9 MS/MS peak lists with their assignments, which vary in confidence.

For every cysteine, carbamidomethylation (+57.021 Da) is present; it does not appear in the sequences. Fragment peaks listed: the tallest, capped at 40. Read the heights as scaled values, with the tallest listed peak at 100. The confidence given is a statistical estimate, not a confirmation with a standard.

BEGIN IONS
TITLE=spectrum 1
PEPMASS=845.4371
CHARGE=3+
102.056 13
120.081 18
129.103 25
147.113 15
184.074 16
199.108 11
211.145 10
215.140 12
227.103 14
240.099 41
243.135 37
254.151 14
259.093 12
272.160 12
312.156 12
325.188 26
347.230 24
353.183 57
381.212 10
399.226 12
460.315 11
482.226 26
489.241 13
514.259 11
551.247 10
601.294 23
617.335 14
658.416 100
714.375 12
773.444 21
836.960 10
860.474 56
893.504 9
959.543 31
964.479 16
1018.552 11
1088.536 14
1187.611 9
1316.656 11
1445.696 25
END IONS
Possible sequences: none found

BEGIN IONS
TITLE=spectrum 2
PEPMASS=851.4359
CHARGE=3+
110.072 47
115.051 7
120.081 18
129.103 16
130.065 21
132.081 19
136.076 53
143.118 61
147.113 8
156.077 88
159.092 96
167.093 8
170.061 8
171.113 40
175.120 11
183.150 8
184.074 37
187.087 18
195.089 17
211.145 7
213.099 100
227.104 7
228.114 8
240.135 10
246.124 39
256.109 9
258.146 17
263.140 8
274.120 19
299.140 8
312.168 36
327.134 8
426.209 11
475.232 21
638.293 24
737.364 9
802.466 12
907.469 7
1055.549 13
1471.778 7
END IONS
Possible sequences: unassigned

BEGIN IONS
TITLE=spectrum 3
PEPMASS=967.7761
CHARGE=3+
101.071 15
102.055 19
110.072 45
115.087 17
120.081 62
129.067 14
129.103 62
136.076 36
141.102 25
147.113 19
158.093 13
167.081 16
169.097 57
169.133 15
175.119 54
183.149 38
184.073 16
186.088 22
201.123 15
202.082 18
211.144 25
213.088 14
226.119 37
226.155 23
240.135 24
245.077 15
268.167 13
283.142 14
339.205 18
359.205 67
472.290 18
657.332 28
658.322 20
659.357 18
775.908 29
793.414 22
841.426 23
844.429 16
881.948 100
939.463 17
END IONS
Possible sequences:
* AGGSDELS(+79.97)NIDPDENLLYGVYGGRGPR [0.40]
* AGGS(+79.97)DELSNIDPDENLLYGVYGGRGPR [0.15]
Localization is not certain.
Peaks accounted for (top candidate): {"y1": 175.119, "y14(2+)": 775.908, "y16(2+)": 881.948, "y17(2+)": 939.463, "b2": 129.067, "b3": 186.088, "a2": 101.071, "a3": 158.093, "internal GGS-H2O": 184.073, "internal GGS": 202.082, "immonium E": 102.055, "immonium Y": 136.076}

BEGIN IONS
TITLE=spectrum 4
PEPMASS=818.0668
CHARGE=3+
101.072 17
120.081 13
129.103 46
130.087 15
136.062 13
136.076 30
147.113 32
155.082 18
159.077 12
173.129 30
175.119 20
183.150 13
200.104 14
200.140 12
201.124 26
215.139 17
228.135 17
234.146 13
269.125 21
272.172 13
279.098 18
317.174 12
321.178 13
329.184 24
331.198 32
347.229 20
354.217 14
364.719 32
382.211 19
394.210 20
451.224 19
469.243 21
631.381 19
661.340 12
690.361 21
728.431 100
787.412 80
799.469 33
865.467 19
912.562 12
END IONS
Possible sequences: no confident match

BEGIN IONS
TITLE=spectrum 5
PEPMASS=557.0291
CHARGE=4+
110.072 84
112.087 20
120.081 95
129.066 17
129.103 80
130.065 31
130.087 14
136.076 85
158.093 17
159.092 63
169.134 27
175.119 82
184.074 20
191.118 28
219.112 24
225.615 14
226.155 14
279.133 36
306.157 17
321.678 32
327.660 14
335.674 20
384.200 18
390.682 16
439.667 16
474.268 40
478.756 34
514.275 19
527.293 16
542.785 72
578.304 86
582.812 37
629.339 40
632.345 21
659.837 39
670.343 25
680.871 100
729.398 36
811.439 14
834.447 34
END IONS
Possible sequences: no reliable match

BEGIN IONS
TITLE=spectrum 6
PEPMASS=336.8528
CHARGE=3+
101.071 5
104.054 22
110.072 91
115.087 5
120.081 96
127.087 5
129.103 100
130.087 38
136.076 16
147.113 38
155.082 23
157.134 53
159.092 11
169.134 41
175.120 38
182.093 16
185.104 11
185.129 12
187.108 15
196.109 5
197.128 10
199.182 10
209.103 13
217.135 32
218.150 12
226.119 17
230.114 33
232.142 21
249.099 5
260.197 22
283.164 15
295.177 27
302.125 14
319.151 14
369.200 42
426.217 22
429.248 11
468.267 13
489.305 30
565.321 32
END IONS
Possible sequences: not identified

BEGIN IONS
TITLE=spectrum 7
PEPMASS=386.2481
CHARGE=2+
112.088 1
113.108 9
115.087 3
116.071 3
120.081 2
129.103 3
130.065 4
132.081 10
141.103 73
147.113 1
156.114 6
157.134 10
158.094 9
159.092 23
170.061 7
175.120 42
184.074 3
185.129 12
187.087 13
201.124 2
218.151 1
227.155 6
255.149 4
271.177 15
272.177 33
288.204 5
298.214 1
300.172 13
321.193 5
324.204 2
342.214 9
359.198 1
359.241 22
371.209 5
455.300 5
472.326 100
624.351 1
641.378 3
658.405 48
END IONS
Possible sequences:
* KNVAALR [0.45]
Peaks accounted for: {"y1": 175.120, "y2": 288.204, "y3": 359.241, "b3": 342.214, "y1-NH3": 158.094, "y2-NH3": 271.177, "b3-H2O": 324.204, "immonium R-NH3": 112.088}

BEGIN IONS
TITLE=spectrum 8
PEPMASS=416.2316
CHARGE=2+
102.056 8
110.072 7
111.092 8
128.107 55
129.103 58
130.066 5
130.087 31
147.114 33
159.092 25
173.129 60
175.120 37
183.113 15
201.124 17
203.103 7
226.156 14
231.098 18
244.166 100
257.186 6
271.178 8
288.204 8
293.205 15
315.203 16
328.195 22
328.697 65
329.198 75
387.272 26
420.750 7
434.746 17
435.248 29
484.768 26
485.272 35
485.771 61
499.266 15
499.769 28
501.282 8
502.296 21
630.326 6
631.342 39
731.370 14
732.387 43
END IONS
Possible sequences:
* VTEDVLR [0.98]
Chemical formula: C35H62N10O13
Calculated mass: 830.4498 Da
Species: Neurospora crassa
Peaks accounted for: {"y1": 175.120, "y2": 288.204, "y3": 387.272, "y4": 502.296, "y5": 631.342, "y6": 732.387, "b2": 201.124, "y2-NH3": 271.178, "y4-NH3": 485.272, "b2-H2O": 183.113, "a2": 173.129, "immonium E": 102.056}

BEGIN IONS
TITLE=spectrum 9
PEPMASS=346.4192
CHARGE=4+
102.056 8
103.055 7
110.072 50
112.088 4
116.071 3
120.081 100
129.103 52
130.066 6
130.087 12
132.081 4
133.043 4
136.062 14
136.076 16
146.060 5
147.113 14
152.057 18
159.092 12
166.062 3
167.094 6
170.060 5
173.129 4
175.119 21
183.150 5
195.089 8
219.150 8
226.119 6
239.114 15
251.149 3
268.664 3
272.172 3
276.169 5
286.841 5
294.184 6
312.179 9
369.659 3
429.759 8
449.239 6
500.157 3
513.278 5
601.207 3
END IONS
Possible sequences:
* FVTHCSDNKFK [0.55]
Peaks accounted for: {"y1": 147.113, "y2": 294.184, "y4(2+)": 268.664, "y1-H2O": 129.103, "y1-NH3": 130.087, "y2-H2O": 276.169, "a2": 219.150, "internal TH": 239.114, "internal HCSD": 500.157, "immonium H": 110.072, "immonium F": 120.081, "immonium C(cam)": 133.043}

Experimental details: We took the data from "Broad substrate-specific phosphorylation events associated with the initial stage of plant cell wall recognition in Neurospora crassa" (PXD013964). Sample origin: Neurospora crassa. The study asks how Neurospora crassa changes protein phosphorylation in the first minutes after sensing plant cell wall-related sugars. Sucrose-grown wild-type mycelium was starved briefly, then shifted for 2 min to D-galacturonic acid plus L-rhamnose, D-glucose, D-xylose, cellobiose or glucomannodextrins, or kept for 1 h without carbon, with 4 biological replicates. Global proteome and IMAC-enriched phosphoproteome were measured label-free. Proteolytic enzyme: trypsin. Source instrument: Q Exactive.